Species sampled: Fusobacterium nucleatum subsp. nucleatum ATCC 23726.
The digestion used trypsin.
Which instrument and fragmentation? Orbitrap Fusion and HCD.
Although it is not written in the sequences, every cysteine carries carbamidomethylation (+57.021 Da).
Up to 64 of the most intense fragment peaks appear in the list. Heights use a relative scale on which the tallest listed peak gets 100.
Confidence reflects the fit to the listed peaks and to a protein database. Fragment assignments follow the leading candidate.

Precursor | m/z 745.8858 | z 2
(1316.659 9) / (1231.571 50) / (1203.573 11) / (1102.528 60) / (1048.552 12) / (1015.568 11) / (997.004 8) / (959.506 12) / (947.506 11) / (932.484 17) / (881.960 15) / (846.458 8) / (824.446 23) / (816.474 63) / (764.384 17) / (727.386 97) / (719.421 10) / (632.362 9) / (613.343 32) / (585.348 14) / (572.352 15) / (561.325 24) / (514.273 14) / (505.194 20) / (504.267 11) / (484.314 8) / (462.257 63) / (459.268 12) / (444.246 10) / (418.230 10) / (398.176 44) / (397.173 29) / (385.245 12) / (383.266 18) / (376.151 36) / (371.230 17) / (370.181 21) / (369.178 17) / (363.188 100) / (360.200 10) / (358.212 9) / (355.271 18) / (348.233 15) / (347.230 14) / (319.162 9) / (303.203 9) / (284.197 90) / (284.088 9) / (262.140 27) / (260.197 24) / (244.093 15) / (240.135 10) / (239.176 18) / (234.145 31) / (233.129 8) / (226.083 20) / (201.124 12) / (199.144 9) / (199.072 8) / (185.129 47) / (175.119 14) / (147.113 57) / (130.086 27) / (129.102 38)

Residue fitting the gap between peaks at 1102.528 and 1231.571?
A difference of 129.043 is observed; it matches glutamate (E), residue mass 129.043.

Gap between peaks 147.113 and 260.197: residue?
That is a gap of 113.084, so it matches leucine or isoleucine (L/I) (residue mass 113.084).

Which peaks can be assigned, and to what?
727.386: b7+ | 1102.528: b10+ | 147.113: y1+ | 1231.571: b11+ | 398.176: b4-NH3+ | 129.102: y1-H2O+ | 376.151: internal-PYD | 613.343: b6+ | 130.086: y1-NH3+ | 260.197: y2+ | 824.446: b8+ | 505.194: internal-PYDE | 371.230: y3-H2O+ | 764.384: y6+ | 514.273: b5+ | 585.348: a6+ | 504.267: y4+ | 1203.573: a11+

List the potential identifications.
SRGNVVNPYDEIK (99%)

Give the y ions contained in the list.
y1, y2, y4 and y6.

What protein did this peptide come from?
Methionine--tRNA ligase (metG, Q8RE57), residues 302 to 314.

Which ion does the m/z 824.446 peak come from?
m/z: 824.446 | Ion: b8+ | Description: the first 8 residues (SRGNVVNP), charge 1+